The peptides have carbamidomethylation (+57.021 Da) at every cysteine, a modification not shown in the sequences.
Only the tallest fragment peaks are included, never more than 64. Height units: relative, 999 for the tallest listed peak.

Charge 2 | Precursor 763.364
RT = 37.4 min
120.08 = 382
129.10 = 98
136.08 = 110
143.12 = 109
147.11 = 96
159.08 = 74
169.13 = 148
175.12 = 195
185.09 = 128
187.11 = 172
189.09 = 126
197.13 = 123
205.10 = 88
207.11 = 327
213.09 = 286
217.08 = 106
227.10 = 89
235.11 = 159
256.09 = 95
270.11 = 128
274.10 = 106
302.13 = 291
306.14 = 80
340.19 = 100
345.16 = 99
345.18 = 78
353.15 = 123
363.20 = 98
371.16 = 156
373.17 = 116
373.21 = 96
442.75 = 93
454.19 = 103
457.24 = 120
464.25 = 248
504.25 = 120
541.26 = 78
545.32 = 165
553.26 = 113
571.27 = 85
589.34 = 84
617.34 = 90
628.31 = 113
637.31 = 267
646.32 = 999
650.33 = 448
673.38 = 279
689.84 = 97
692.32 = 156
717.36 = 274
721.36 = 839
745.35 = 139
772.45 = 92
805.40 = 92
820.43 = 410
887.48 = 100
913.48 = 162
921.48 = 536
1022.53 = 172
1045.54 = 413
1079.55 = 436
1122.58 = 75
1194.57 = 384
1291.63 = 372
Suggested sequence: FSPDGTTVAWTSTR (99%)
Modified residues: none
Molecular formula: C67H100N18O23
Bonds covered: 12 of 13
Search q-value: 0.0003
Precursor neutral mass: 1524.713 Da
Order not fixed by the main ion series: S12-T13
Fragment ions:
120.08 = 382 (Imm-F)
129.10 = 98 (?)
136.08 = 110 (?)
143.12 = 109 (?)
147.11 = 96 (?)
159.08 = 74 (GT internal)
169.13 = 148 (?)
175.12 = 195 (y1)
185.09 = 128 (SP internal)
187.11 = 172 (?)
189.09 = 126 (TS internal)
197.13 = 123 (?)
205.10 = 88 (?)
207.11 = 327 (a2)
213.09 = 286 (PD internal)
217.08 = 106 (?)
227.10 = 89 (?)
235.11 = 159 (b2)
256.09 = 95 (DGT-18 internal)
270.11 = 128 (PDG internal)
274.10 = 106 (DGT internal)
302.13 = 291 (?)
306.14 = 80 (?)
340.19 = 100 (?)
345.16 = 99 (?)
345.18 = 78 (?)
353.15 = 123 (?)
363.20 = 98 (y3)
371.16 = 156 (PDGT internal)
373.17 = 116 (?)
373.21 = 96 (TTVA internal)
442.75 = 93 (?)
454.19 = 103 (?)
457.24 = 120 (?)
464.25 = 248 (y4)
504.25 = 120 (?)
541.26 = 78 (?)
545.32 = 165 (?)
553.26 = 113 (?)
571.27 = 85 (PDGTTV internal)
589.34 = 84 (?)
617.34 = 90 (?)
628.31 = 113 (?)
637.31 = 267 (y12-18^2)
646.32 = 999 (y12^2)
650.33 = 448 (y5)
673.38 = 279 (?)
689.84 = 97 (y13^2)
692.32 = 156 (?)
717.36 = 274 (?)
721.36 = 839 (y6)
745.35 = 139 (?)
772.45 = 92 (?)
805.40 = 92 (?)
820.43 = 410 (y7)
887.48 = 100 (?)
913.48 = 162 (?)
921.48 = 536 (y8)
1022.53 = 172 (y9)
1045.54 = 413 (?)
1079.55 = 436 (y10)
1122.58 = 75 (?)
1194.57 = 384 (y11)
1291.63 = 372 (y12)

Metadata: Digested with trypsin. Data were collected with HCD fragmentation on Orbitrap Exploris 480.